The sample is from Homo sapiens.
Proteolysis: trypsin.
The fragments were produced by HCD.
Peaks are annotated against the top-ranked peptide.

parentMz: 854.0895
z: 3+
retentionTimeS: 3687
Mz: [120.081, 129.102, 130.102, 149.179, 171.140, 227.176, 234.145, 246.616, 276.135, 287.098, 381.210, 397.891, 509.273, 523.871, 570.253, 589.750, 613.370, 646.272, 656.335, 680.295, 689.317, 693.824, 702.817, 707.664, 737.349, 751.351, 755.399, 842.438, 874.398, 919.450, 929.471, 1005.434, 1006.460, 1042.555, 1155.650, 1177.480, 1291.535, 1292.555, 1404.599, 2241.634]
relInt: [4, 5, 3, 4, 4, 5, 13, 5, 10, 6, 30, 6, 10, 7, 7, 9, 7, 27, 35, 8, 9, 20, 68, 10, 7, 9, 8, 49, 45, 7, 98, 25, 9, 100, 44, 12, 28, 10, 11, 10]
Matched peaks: {"y2 +SK": 234.145, "y3 +F": 381.210, "y4 +Q": 509.273, "y5 +F": 656.335, "y6 +V": 755.399, "y7 +S": 842.438, "y8 +S": 929.471, "y9 +L": 1042.555, "y10 +L": 1155.650, "b7": 874.398, "b8 +M": 1005.434, "b10 +GD": 1177.480, "b11 +N": 1291.535, "b11²⁺": 646.272, "b12 +L": 1404.599, "b12²⁺": 702.817, "y1-H2O": 129.102, "internal LL": 227.176, "internal FQ": 276.135, "internal GDN": 287.098, "imm F": 120.081}
First choice: TWSRDEVMGDNLLLSSVFQFSK at M+1 [good]
Modified residues: none
Molecular formula: C114H175N29O36S
Bonds covered: 13 of 21
Order not shown by the fragments: T1-V7, G9-D10, S21-K22